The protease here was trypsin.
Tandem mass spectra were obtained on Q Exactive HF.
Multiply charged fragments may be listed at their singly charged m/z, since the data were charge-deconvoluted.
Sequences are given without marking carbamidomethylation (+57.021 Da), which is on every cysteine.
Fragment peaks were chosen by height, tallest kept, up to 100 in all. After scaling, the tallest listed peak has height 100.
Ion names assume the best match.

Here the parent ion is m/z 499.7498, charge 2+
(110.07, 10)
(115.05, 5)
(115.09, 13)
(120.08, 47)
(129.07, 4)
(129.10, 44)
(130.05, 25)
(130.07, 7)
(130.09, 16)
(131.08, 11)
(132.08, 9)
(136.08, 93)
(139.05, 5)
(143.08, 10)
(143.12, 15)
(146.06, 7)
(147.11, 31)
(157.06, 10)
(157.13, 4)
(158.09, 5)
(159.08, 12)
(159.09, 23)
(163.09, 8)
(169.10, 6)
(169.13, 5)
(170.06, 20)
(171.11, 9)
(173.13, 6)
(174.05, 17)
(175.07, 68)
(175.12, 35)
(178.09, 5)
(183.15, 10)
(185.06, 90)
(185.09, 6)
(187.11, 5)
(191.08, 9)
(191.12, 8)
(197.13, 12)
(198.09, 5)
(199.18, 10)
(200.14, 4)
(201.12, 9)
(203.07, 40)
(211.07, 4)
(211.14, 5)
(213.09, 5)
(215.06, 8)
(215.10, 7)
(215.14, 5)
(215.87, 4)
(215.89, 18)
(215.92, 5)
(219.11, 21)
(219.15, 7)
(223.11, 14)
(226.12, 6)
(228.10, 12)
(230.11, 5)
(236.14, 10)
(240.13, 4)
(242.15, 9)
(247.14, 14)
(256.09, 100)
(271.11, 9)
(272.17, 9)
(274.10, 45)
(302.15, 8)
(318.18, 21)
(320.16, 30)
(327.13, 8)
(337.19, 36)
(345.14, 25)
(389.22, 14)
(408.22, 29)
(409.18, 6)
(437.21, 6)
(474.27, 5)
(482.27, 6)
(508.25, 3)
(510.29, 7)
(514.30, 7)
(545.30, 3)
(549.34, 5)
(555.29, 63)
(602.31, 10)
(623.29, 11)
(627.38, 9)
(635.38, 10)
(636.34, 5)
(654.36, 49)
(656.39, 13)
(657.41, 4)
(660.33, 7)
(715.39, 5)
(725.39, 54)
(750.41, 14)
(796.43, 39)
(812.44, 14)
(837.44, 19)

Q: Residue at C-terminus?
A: Lysine [K].

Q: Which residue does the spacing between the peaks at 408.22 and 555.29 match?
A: The spacing comes out at 147.07. That corresponds to phenylalanine (F), residue mass 147.07.

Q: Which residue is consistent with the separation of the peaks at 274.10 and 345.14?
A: Difference 71.04, in line with alanine (A) (residue mass 71.04).

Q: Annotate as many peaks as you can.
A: y1 +K = 147.11, y2 +W(kyn) = 337.19, y3 +A = 408.22, y4 +F = 555.29, y5 +V = 654.36, y6 +A = 725.39, y7 +A = 796.43, b2 +DS = 203.07, b3 +A = 274.10, b4 +A = 345.14, y1-H2O = 129.10, y1-NH3 = 130.09, y2-NH3 = 320.16, b2-H2O = 185.06, b3-H2O = 256.09, b4-H2O = 327.13, a2 = 175.07, int AA-CO = 115.09, int SA-CO = 131.08, int AA = 143.08, int AV-CO = 143.12, int SA = 159.08, int AV = 171.11, int FA-CO = 191.12, int FA = 219.11, int VF-CO = 219.15, int SAA = 230.11, int AAV = 242.15, int VF = 247.14, int AVF = 318.18, int AAVF = 389.22, int VFAW(kyn) = 508.25, imm. F = 120.08, imm. W = 159.09

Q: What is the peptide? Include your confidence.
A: DSAAVFAW(kyn)K
Confidence: good
Runners-up: none in contention

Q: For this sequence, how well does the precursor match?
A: Since the calculated m/z is 499.7507, the error works out to -1.9 ppm.